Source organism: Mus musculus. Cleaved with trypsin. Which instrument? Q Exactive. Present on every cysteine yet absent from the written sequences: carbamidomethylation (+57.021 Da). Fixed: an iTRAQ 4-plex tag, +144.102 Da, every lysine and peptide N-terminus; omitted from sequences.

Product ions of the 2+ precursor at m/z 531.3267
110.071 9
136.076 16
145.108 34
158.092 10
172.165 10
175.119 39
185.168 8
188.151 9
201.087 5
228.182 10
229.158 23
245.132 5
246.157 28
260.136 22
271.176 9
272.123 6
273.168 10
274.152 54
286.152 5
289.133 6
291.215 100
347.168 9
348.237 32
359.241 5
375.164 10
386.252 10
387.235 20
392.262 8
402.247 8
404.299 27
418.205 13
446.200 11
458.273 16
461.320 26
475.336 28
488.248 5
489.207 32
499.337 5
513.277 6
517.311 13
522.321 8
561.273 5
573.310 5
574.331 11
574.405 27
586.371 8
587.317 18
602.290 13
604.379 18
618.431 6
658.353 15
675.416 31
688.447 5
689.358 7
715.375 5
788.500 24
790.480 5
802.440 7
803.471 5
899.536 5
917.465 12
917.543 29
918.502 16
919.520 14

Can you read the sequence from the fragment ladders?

Precursor record: m/z 531.3267 | charge 2+ | neutral mass 1060.639 Da.

We read the y series from the C-terminus, starting from water plus a proton (19.018):
y1 291.215: +272.197 = K(+144.10)
y2 404.299: +113.084 = L/I
y3 475.336: +71.037 = A
y4 604.379: +129.043 = E
y5 675.416: +71.037 = A
y6 788.500: +113.084 = L/I
Going from the last y ion to the whole peptide (MH+): 273.15 = E with the terminal +144.10

b-ion series, N-terminus onward, starting at 1.007 (a proton):
b1 274.152: +273.145 = E with the terminal +144.10
b2 387.235: +113.083 = L/I
b3 458.273: +71.038 = A
b4 587.317: +129.044 = E
b5 658.353: +71.036 = A
Final b -> MH+ less water: 385.28 = a mass that would fit K(+144.10) + L/I

Assigned peptide EIAEAIK, theoretical mass 1060.637 Da. Note that the steps do not separate L from I.

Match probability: 99%
Matched peaks:
| m/z | ion |
|---|---|
| 291.215 | y1 |
| 404.299 | y2 |
| 475.336 | y3 |
| 604.379 | y4 |
| 675.416 | y5 |
| 788.500 | y6 |
| 274.152 | b1 |
| 387.235 | b2 |
| 458.273 | b3 |
| 587.317 | b4 |
| 658.353 | b5 |
| 586.371 | y4-H2O |
| 246.157 | a1 |
| 359.241 | a2 |
| 522.321 | precursor-H2O++ |
| 272.123 | int. AEA |
| 145.108 | intact tag |